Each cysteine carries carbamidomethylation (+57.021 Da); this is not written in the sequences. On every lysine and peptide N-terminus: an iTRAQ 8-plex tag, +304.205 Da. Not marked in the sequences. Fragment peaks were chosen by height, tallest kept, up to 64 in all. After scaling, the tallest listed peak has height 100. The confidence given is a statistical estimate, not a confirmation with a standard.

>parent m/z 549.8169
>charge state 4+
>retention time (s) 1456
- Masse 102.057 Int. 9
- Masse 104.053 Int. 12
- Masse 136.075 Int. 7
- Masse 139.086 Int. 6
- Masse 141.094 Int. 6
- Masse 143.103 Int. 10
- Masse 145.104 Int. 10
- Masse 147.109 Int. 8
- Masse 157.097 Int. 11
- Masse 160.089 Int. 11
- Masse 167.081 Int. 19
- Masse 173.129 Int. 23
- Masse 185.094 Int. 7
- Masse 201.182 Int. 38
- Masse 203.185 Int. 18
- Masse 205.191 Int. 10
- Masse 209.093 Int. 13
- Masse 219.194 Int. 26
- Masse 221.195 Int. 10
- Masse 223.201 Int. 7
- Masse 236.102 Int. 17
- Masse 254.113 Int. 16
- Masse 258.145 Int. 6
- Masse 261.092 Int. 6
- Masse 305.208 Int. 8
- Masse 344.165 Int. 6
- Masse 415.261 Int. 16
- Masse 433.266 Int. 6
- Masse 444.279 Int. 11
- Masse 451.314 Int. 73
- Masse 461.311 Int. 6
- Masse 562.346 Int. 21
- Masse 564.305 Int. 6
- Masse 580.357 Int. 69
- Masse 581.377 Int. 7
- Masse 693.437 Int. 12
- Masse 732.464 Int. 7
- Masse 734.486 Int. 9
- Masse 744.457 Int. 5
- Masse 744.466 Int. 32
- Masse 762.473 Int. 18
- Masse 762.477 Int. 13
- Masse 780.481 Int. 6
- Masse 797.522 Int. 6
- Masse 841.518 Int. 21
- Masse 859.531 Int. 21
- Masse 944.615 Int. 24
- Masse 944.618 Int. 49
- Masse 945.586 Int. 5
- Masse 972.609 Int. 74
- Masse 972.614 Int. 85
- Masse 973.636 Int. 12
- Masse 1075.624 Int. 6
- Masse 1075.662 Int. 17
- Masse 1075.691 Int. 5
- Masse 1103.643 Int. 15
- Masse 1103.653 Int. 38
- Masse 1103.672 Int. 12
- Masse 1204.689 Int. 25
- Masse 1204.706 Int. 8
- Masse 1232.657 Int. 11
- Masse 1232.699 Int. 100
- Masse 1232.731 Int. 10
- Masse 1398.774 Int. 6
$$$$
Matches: {"RITSPLMEPSSIEK": "99%"}
PTMs: only the fixed ones
Elemental formula: C82[13C]14H166N24[15N]2O29S
Calculated monoisotopic mass: 2195.2445 Da
Precursor error: -2.7 ppm
Share of listed intensity explained: 55%
Bond coverage: 10 of 13
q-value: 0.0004
Protein: Proteasome subunit alpha type-5 (Psma5, Q9Z2U1)
Location: 53-66
Neutral mass: 2195.238 Da
Explained peaks: 451.314 = y1, 580.357 = y2, 693.437 = y3, 780.481 = y4, 461.311 = b1, 762.477 = b4, 859.531 = b5, 972.614 = b6, 1103.653 = b7, 1232.699 = b8, 562.346 = y2-H2O, 762.473 = y4-H2O, 744.466 = b4-H2O, 841.518 = b5-H2O, 1398.774 = b10-H2O, 734.486 = a4, 944.618 = a6, 1075.662 = a7, 1204.706 = a8, 157.097 = int SP-CO, 167.081 = int SP-H2O, 185.094 = int SP, 261.092 = int ME, 104.053 = immonium M

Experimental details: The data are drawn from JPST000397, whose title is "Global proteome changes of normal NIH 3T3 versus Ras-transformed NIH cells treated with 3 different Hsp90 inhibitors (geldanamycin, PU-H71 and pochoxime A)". The specimen is from Mus musculus. Conditions of this sample: material: cultured fibroblast cells; time: 24 h treatment; medium: DMEM with 10% fetal bovine serum; mixed in run: normal NIH-3T3 and Ras-transformed NIH-3T3 cells treated with vehicle (DMSO), geldanamycin, PU-H71 or pochoxime A. Proteins were subjected to digestion with trypsin. Data acquired on TripleTOF 5600.